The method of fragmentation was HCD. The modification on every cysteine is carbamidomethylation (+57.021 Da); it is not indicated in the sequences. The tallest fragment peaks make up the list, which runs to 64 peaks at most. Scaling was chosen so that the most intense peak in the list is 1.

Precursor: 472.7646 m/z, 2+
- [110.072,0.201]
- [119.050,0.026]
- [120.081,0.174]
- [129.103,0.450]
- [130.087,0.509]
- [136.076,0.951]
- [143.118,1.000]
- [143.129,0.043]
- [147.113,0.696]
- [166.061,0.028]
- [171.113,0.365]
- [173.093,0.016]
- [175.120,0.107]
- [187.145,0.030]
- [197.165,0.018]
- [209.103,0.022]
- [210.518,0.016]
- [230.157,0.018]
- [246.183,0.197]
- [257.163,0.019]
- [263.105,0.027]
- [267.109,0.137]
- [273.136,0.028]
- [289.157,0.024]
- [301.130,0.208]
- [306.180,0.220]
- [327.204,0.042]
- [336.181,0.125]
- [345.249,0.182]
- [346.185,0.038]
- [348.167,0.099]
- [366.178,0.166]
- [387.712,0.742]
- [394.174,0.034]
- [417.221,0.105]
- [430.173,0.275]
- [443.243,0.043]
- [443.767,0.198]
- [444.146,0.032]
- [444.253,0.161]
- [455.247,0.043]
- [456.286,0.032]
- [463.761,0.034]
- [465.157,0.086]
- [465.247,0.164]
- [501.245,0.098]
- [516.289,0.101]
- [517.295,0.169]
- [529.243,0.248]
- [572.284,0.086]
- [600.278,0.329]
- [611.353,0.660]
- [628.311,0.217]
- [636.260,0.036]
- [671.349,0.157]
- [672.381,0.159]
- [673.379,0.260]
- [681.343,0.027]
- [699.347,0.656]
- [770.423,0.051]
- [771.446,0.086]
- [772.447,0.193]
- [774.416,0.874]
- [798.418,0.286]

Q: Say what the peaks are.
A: 110.072 = immonium H | 129.103 = y1-H2O | 130.087 = y1-NH3 | 136.076 = immonium Y | 143.118 = a2 | 147.113 = y1 | 171.113 = b2 | 246.183 = y2 | 267.109 = int HE | 273.136 = int YH-CO | 301.130 = int YH | 306.180 = y5++ | 345.249 = y3 | 348.167 = int HEV-H2O | 366.178 = int HEV | 387.712 = y6++ | 430.173 = int YHE | 444.253 = y7++ | 456.286 = y4-H2O | 463.761 = p-H2O++ | 465.247 = int HEVV | 529.243 = int YHEV | 572.284 = a5 | 600.278 = b5 | 611.353 = y5 | 671.349 = a6 | 681.343 = b6-H2O | 699.347 = b6 | 770.423 = a7 | 774.416 = y6 | 798.418 = b7

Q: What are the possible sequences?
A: GLYHEVVK
Probability: 0.99

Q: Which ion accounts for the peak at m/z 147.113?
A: The ion y1 accounts for m/z 147.113: the last residue (K), charge 1+.

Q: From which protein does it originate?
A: Histone-lysine N-methyltransferase SMYD1 (SMYD1, Q8NB12), residues 323 to 330.

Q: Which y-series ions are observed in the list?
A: y1, y2, y3, y5, y6 and y7.